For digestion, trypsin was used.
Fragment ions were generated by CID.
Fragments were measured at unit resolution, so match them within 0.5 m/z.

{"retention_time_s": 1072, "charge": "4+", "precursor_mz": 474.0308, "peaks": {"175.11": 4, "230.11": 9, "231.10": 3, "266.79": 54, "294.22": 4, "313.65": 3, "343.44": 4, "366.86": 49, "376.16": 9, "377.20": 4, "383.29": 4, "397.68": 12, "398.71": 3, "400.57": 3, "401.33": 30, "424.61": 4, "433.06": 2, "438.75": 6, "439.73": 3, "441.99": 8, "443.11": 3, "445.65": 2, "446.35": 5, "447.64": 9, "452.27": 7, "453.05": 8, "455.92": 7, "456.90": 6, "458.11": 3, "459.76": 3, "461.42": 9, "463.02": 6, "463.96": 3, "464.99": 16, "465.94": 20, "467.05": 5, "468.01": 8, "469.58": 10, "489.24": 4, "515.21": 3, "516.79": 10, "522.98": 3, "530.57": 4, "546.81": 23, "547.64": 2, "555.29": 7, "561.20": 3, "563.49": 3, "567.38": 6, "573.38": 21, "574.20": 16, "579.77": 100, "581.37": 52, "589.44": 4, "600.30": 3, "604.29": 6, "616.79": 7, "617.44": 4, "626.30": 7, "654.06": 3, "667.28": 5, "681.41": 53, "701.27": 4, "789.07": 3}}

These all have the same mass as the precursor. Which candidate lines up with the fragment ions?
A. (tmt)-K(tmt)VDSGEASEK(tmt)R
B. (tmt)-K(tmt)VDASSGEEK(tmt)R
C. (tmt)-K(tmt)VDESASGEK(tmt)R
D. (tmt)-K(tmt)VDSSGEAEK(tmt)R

The answer is D. Counting the matched b and y ions gives 11 for A, 13 for B, 13 for C and 15 for D.

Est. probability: 0.99
Ions assigned: {"y1": 175.11, "y2 2+": 266.79, "y4 2+": 366.86, "b3 2+": 401.33, "prec-H2O 4+": 469.58, "b6 2+": 516.79, "y8 2+": 546.81, "b7 2+": 581.37, "b9 2+": 681.41}